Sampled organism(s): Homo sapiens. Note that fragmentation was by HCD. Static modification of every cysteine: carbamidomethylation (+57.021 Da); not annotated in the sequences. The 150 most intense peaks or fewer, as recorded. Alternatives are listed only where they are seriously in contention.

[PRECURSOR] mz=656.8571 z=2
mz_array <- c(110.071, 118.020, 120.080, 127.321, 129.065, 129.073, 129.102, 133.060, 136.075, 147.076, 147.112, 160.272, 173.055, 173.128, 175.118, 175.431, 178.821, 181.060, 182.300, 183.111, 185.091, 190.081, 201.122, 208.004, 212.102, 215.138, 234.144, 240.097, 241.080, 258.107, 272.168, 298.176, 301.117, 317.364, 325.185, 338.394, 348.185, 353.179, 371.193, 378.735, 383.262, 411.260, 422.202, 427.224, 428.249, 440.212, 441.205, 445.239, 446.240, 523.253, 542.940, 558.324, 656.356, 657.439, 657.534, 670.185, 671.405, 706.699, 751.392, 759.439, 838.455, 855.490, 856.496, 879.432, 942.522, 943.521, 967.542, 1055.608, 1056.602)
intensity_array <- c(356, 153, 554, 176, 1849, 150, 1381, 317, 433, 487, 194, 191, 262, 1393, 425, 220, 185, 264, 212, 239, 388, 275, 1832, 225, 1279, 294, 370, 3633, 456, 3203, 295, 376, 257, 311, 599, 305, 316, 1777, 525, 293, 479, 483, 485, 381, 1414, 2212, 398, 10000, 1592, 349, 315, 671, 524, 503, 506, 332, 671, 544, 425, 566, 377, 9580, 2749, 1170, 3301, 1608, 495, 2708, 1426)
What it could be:
1. Q(+0.98)QLSPSLLPNSK [moderate]
2. QQ(+0.98)LSPSLLPNSK [very low]
Organism: Homo sapiens; Neutral mass: 1311.700 Da
Matched peaks (best match):
- 129.102: y1-H2O+
- 147.112: y1+
- 173.128: int(LS-CO)
- 183.111: int(LS-H2O)
- 185.091: int(SP)
- 201.122: int(LS)
- 212.102: int(PN)
- 234.144: y2+
- 240.097: b2-H2O+
- 241.080: b2-NH3+
- 258.107: b2+
- 298.176: int(LSP)
- 325.185: int(LPN)
- 348.185: y3+
- 353.179: b3-H2O+
- 371.193: b3+
- 411.260: int(PSLL)
- 427.224: y4-H2O+
- 428.249: y8++
- 440.212: b4-H2O+
- 445.239: y4+
- 446.240: y4+ 13C
- 558.324: y5+
- 671.405: y6+
- 855.490: y8+
- 856.496: y8+ 13C
- 942.522: y9+
- 943.521: y9+ 13C
- 1055.608: y10+
- 1056.602: y10+ 13C